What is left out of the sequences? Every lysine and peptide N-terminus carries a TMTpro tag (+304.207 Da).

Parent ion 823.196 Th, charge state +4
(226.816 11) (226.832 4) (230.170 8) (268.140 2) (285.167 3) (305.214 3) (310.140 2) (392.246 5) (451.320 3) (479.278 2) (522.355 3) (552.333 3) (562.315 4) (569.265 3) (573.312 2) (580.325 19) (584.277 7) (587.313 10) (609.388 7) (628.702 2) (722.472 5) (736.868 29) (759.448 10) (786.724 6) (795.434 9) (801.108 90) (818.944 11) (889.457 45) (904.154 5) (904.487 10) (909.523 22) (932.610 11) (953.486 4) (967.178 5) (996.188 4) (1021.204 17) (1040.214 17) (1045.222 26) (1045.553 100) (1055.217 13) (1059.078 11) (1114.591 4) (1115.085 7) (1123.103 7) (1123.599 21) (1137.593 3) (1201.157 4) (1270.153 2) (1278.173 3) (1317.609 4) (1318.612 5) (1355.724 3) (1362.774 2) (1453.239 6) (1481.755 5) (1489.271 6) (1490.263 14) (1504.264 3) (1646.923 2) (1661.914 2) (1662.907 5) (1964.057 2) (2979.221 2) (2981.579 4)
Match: SSTPPDQRPSDQTAPGTSSRPILSAK (90%)
PTMs: only the fixed ones
Molecular formula: C127[13C]14H235N37[15N]4O48
Share of listed intensity explained: 49%
Termini: one end was not made by the enzyme
Order not fixed by the main ion series: P4-D6, Q7-R8, P9-D11, Q12-A14, P15-R20, P21-I22
Annotated peaks:
int QR 285.167
whole tag 305.214
int PPD 310.140
b1 392.246
y1 451.320
b2 479.278
y2 522.355
a3 552.333
b3-H2O 562.315
b3 580.325
b8^2 587.313
y3 609.388
y4 722.472
b11^2 736.868
y12^2 759.448
b20^3 786.724
y20^3 801.108
prec-NH3^4 818.944
b6 889.457
y23^3 904.154
y23^3+i 904.487
y15^2 909.523
y6 932.610
y18^2 1059.078
y20^2 1201.157
y23^2 1355.724

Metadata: Enzyme used for proteolysis: trypsin. What were the spectra measured on? Orbitrap Fusion Lumos.